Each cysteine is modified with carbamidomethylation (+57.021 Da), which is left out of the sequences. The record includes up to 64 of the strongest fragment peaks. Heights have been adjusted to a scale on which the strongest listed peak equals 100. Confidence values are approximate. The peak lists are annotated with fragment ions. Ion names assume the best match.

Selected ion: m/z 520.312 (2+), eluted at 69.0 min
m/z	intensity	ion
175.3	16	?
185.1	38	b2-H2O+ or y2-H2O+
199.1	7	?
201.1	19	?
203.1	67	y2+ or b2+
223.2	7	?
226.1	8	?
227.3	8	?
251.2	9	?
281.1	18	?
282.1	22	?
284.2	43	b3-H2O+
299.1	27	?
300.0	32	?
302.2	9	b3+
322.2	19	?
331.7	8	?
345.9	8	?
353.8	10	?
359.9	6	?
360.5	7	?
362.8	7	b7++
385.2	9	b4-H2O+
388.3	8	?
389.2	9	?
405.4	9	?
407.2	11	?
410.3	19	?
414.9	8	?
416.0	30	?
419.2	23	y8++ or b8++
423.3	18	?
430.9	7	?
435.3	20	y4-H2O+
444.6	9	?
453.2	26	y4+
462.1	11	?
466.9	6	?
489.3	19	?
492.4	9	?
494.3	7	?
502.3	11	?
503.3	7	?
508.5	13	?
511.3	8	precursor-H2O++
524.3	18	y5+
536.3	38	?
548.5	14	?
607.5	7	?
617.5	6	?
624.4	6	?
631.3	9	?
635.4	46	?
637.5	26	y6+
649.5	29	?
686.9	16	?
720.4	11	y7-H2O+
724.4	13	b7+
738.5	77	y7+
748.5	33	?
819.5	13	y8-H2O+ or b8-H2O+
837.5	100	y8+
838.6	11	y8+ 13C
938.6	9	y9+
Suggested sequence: TTVTLAHLLA
Reliability: 0.99
Elemental formula: C47H82N12O14
Explained intensity: 45%
Bond coverage: 7 of 9
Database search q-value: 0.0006
From protein: Protein FAM98B (Fam98b, Q80VD1)
Taxon: Mus musculus
Neutral mass: 1038.609 Da

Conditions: Organism(s): Mus musculus. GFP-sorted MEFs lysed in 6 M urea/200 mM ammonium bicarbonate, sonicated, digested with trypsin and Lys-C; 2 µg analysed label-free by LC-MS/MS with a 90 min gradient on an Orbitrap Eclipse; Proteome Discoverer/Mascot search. The sample: material: oncogene-expressing (E1A, HRas G12V) mouse embryonic fibroblasts; genotype: control shRNA (Renilla); medium: DMEM with 10% FBS. The protein sample was treated with trypsin for digestion. The fragmentation method was HCD, and the measurements were made on Orbitrap Eclipse. Low-resolution MS/MS; allow 0.5 m/z on fragment masses.